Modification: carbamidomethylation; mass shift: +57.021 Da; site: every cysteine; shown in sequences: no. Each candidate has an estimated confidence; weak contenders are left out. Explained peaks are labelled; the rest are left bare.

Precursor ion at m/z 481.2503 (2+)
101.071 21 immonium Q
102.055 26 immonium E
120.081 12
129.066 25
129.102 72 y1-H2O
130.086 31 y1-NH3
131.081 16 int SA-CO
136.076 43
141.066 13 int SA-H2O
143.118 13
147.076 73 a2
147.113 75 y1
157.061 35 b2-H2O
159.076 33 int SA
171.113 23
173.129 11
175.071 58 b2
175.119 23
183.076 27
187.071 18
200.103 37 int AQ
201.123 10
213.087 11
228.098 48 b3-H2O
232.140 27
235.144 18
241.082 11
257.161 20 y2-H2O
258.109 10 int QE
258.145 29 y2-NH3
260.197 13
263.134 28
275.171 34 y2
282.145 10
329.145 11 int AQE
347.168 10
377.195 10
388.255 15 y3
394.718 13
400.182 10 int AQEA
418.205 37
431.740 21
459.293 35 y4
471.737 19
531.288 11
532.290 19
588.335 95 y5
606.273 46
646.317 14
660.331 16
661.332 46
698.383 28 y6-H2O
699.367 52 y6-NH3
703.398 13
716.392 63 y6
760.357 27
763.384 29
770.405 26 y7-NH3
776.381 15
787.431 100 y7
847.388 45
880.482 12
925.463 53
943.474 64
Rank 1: SSAQEAIQK [high, 99%]
Mods: none
Elemental formula: C39H68N12O16
Cleavages seen: 7 of 8
Measured neutral mass: 960.486 Da

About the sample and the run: The specimen is from Nicotiana benthamiana. Conditions of this sample: material: leaf nuclear fractions and isolated Cajal bodies; extract: fluorescence-activated sorted nuclei and particles, crosslink reversed; method: label-free, Orbitrap Exploris 480, top20 HCD; pooled peak list. The protease here was trypsin. These are deconvoluted peaks, so an ion of higher charge, the precursor included, can appear at its 1+ m/z.